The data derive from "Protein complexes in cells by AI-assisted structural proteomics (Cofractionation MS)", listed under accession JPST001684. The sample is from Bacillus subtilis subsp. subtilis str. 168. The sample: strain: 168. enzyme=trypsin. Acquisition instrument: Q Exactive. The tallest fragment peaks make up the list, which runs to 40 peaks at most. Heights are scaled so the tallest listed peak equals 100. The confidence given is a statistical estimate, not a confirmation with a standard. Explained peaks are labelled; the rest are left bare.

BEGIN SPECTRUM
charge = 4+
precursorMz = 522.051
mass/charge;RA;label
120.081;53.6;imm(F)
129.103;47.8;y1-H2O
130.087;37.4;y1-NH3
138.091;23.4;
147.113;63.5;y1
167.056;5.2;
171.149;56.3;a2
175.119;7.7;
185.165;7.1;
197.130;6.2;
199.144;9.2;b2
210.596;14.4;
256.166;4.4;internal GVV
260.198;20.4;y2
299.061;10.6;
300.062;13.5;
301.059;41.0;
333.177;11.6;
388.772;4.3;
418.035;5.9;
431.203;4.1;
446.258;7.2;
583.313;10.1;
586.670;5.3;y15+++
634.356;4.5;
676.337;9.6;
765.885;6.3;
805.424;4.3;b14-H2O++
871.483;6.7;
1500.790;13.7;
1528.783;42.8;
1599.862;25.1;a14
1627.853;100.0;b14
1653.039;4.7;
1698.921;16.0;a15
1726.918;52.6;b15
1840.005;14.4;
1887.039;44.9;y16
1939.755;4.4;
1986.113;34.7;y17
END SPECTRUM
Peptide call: VVEGNRERIQIFEGVVIK
Certainty: very likely
Modified residues: none
Chemical formula: C93H157N27O27
Calculated mass: 2084.1742 Da
Intensity explained: 67%
Bonds covered: 7 of 17
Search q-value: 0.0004
Measured neutral mass: 2084.175 Da